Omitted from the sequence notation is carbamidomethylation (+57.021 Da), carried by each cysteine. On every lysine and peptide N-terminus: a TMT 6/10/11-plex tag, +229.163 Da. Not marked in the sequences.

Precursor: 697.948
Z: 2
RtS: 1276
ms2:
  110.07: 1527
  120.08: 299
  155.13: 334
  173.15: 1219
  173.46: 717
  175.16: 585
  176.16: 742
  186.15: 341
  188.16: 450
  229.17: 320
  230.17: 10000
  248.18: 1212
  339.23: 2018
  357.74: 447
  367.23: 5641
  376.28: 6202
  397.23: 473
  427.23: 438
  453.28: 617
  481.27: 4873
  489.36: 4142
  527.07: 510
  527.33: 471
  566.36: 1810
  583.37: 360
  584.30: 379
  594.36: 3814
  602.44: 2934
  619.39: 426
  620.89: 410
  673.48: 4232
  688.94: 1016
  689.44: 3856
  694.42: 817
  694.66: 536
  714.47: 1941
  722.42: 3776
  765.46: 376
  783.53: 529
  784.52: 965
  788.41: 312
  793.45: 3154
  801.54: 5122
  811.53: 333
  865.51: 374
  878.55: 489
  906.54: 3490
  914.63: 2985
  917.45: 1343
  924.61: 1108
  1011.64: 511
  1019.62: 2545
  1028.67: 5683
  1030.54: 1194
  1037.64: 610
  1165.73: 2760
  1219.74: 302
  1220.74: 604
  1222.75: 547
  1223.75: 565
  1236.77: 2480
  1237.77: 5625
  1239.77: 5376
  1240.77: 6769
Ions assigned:
- 376.28: y1 +K
- 489.36: y2 +L
- 602.44: y3 +L
- 673.48: y4 +A
- 801.54: y5 +Q
- 914.63: y6 +I
- 1028.67: y7 +N
- 367.23: b1 +H
- 481.27: b2 +N
- 594.36: b3 +I
- 722.42: b4 +Q
- 793.45: b5 +A
- 397.23: b5++
- 906.54: b6 +L
- 1019.62: b7 +L
- 784.52: y5-NH3
- 1011.64: y7-NH3
- 339.23: a1
- 453.28: a2
- 566.36: a3
- 694.42: a4
- 765.46: a5
- 878.55: a6
- 688.94: precursor-H2O++
- 689.44: precursor-NH3++
- 427.23: int NIQA
- 110.07: imm H
- 230.17: cleaved tag
Likeliest peptide: HNIQALLK [high]
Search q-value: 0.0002; Source protein: cAMP-dependent protein kinase type I-alpha regulatory subunit (PRKAR1A, P10644); Protein positions: 25-32; Residues whose order the peaks leave open: none

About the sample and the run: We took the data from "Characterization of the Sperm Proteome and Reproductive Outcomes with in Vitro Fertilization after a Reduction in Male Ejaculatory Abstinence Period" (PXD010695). This sample is of Homo sapiens origin. The sample: material: sperm from semen; clinical group: normal. The digestion used trypsin. Recorded with HCD fragmentation (instrument: Orbitrap Fusion).